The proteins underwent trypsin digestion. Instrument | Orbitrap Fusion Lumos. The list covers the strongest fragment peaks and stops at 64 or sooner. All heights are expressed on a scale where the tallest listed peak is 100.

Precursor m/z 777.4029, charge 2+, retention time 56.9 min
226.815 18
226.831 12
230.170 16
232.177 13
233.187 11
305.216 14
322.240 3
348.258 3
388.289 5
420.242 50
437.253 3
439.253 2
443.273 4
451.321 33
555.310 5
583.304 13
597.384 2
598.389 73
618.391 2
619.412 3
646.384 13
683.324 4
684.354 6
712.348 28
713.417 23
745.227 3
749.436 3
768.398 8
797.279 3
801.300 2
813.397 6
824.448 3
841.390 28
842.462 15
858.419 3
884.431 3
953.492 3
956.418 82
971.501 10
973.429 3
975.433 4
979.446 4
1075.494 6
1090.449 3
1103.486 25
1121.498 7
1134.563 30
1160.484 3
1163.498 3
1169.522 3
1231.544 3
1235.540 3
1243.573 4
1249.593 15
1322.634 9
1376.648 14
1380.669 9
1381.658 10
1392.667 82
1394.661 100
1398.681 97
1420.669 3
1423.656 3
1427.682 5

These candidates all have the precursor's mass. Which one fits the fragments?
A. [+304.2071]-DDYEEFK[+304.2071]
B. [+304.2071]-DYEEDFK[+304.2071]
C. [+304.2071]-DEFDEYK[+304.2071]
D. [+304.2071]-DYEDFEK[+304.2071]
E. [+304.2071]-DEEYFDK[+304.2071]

B
For the b and y ions, the match counts are 6 for A, 12 for B, 4 for C, 8 for D and 6 for E.

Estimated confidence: 0.99
Peak annotations: 451.321 = y1, 598.389 = y2, 713.417 = y3, 842.462 = y4, 971.501 = y5, 1134.563 = y6, 420.242 = b1, 583.304 = b2, 712.348 = b3, 841.390 = b4, 956.418 = b5, 1103.486 = b6, 824.448 = y4-18, 953.492 = y5-18, 555.310 = a2, 684.354 = a3, 813.397 = a4, 1075.494 = a6, 768.398 = prec-18(2+), 305.216 = tag ion